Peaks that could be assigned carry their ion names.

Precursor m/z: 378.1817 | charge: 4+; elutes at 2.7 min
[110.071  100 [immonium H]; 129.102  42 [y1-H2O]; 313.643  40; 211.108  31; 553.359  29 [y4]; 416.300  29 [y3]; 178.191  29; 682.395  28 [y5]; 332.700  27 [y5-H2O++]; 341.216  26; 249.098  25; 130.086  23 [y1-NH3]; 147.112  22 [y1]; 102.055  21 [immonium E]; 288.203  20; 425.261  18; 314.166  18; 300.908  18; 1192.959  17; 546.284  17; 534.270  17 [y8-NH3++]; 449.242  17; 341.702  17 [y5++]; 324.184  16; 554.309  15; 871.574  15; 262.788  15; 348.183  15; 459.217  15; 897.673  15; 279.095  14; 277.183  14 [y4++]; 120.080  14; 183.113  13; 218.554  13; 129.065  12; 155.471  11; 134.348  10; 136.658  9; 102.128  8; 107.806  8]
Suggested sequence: QC[Carbamidomethyl]HEC[Carbamidomethyl]IEHIRK [90%]
PTMs: carbamidomethylation on C2 and carbamidomethylation on C5
Monoisotopic mass: 1508.6977 Da
Precursor mass error: +0.0 ppm
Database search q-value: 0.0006
Residues the ladder does not order: Q1-I6, I9-R10

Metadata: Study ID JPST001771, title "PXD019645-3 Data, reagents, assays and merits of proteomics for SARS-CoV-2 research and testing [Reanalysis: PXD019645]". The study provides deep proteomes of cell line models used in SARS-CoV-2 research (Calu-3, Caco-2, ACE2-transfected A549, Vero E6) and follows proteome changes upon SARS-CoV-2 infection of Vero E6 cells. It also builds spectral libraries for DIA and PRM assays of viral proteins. The sample: material: cells. Peptides were produced with trypsin as the protease. Tandem mass spectra were obtained on Orbitrap Fusion Lumos.